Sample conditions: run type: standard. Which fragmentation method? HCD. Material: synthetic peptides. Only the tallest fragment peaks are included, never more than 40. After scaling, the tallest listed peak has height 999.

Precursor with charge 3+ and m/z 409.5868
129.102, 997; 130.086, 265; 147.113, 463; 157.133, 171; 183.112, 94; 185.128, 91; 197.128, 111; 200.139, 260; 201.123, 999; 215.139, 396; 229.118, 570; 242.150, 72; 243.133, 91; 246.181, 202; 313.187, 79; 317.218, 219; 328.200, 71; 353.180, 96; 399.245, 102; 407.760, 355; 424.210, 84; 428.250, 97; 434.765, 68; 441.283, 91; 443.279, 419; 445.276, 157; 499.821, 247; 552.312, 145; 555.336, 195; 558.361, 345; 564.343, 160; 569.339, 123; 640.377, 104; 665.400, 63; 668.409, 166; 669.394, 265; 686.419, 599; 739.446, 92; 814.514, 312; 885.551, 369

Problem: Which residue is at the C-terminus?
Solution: That is lysine (K).

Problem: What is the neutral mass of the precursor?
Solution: Mass (neutral) 1225.739 Da, computed as (m/z − 1.00728) × 3.

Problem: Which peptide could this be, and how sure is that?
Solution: VEIAKQLQAVK
Reliability: 0.99

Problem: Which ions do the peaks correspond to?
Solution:
  147.11 y1
  246.18 y2
  317.22 y3
  445.28 y4
  558.36 y5
  686.42 y6
  814.51 y7
  407.76 y7^2
  885.55 y8
  443.28 y8^2
  499.82 y9^2
  564.34 y10^2
  229.12 b2
  669.39 b6
  129.10 y1-H2O
  130.09 y1-NH3
  428.25 y4-NH3
  399.25 y7-NH3^2
  434.77 y8-NH3^2
  555.34 y10-H2O^2
  201.12 a2
  157.13 int(IA-CO)
  185.13 int(IA)
  200.14 int(AK)
  215.14 int(EI-CO)
  242.15 int(QL)
  243.13 int(EI)
  313.19 int(LQA)
  328.20 int(AKQ)
  441.28 int(IAKQ)

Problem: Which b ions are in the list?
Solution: b2 and b6.

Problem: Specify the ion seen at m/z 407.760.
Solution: m/z 407.760 is due to y7^2, that is, the last 7 residues (KQLQAVK), charge 2+.

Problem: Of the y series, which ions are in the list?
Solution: y1, y2, y3, y4, y5, y6, y7, y8, y9 and y10.

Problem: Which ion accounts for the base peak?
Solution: The peak at m/z 201.123 is the ion a2, which here means the first 2 residues (VE), charge 1+, minus CO.